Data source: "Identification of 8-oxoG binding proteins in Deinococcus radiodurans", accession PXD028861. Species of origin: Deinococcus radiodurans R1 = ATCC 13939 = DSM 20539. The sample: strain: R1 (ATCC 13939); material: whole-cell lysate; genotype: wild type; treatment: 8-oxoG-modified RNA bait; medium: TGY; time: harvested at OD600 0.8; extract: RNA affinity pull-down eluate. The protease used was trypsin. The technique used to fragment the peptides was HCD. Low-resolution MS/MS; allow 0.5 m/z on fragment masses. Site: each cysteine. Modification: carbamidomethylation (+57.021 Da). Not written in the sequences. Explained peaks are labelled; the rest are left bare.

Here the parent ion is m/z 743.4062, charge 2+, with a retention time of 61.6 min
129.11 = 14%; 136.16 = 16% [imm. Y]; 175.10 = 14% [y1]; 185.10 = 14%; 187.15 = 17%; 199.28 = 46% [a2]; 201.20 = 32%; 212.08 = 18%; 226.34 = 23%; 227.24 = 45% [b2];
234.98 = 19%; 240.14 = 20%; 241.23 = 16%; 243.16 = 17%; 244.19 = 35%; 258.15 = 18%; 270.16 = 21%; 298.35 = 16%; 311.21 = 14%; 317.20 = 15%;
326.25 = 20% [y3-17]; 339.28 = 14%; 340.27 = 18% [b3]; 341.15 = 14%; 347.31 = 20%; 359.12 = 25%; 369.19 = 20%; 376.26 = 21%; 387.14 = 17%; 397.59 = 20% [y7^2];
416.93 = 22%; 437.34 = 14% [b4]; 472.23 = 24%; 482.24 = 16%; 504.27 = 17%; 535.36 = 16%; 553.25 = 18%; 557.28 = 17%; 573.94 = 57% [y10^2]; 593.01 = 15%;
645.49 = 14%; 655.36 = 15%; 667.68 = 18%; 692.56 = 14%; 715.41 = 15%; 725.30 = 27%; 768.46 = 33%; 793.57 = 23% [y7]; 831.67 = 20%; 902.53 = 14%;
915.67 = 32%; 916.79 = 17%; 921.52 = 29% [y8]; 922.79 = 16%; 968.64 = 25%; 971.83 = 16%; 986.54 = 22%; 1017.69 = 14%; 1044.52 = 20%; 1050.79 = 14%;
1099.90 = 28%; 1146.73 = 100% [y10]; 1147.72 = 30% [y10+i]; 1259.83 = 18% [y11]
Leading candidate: LIIPQQEAYSPAR 99%
Calculated mass: 1484.7987 Da
Precursor mass error: -0.6 ppm
Bond coverage: 6 of 12
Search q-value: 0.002
Source protein: Catalase (DR_A0146, Q9RZ07)
Location: 290-302
Organism: Deinococcus radiodurans
Stretches of unproven order: E7-A12